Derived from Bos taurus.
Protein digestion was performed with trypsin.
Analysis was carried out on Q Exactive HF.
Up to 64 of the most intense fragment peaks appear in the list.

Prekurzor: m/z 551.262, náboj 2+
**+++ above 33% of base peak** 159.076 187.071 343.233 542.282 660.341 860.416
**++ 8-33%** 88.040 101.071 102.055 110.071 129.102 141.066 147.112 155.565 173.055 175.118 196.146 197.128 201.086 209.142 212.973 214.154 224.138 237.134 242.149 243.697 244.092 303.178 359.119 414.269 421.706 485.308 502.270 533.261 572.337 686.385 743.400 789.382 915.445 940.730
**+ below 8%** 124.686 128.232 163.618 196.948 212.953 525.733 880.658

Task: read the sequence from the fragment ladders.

Since the precursor at m/z 551.262 has charge 2+, its neutral mass is 1100.509 Da.

y ladder (C-terminus first), start = water + proton (19.018):
y1 147.112: +128.094 = K
y3 343.233: +196.121 = maybe P + V; order not shown
y4 414.269: +71.036 = A
y5 485.308: +71.039 = A
y6 572.337: +87.029 = S
y7 686.385: +114.048 = N
y8 743.400: +57.015 = G
y10 915.445: +172.045 = maybe D + G; order not shown
Taking the last y ion from MH+ leaves 186.07 = maybe W, or A + D, or E + G; order not shown

The b-ion series, read from the N-terminus, with a start of 1.007 (one proton):
b? 187.071: +186.064 = maybe W, or A + D, or E + G; order not shown
b? 244.092: +57.021 = G
b? 359.119: +115.027 = D

That gives [186.064 Da]GDGNSAA[196.121 Da]K; these steps do not settle the rest.

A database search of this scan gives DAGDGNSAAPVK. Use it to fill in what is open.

DA weighs 186.064, for the gap of 186.064.
PV weighs 196.121, for the gap of 196.121.
Whole peptide: calculated 1100.510 Da, measured 1100.509.

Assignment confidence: confident
Ions assigned: a(2) (159.08) | y(3) (343.23) | b(2) (187.07) | int PV (197.13) | y(10) (915.45) | y(8) (743.40) | y(1) (147.11) | y(6) (572.34) | b(3) (244.09) | y(4) (414.27) | a(1) (88.04) | y(7) (686.39) | y(5) (485.31) | b(4) (359.12) | y(1)-H2O (129.10) | int GD (173.06)
Probable co-eluting peptide: QLAEGTAQQR, charge 2, m/z 551.29; its peaks: y(1) (175.12) | b(2) (242.15) | y(2) (303.18) | y(4) (502.27) | y(6) (660.34) | y(7) (789.38) | y(8) (860.42)